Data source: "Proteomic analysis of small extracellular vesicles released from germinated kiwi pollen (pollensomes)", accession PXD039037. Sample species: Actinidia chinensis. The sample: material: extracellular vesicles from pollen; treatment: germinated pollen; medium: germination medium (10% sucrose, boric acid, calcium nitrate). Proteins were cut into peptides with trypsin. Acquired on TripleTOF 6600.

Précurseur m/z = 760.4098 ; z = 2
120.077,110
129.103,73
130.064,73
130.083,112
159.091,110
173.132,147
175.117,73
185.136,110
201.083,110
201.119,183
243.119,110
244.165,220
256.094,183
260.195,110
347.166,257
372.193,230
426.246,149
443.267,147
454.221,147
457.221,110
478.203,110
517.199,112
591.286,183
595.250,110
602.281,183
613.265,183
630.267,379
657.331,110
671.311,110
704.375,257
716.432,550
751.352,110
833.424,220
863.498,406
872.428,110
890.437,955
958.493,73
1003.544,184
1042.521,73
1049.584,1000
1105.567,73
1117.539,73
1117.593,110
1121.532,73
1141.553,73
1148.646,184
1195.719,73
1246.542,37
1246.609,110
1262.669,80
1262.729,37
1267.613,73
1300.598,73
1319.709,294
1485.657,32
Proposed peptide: VTGNVWFGANITLK
Conf.: 0.90
Molecular formula: C71H110N18O19
Explained intensity: 37%
Cleavages seen: 7 of 13
Protein: UTP--glucose-1-phosphate uridylyltransferase (CEY00_Acc24243, A0A2R6Q1K8)
Protein positions: 430-443
Species: Actinidia chinensis
Observed mass: 1518.805 Da
Order not fixed by the main ion series: V1-T2, G8-T12, L13-K14
Assigned peaks:
y1-18: 129.103
immonium W: 159.091
b2: 201.119
y2: 260.195
b4: 372.193
b5-17: 454.221
int. GNVW: 457.221
b6: 657.331
y7: 716.432
y8: 863.498
y9: 1049.584
y10: 1148.646
y11: 1262.669
y12: 1319.709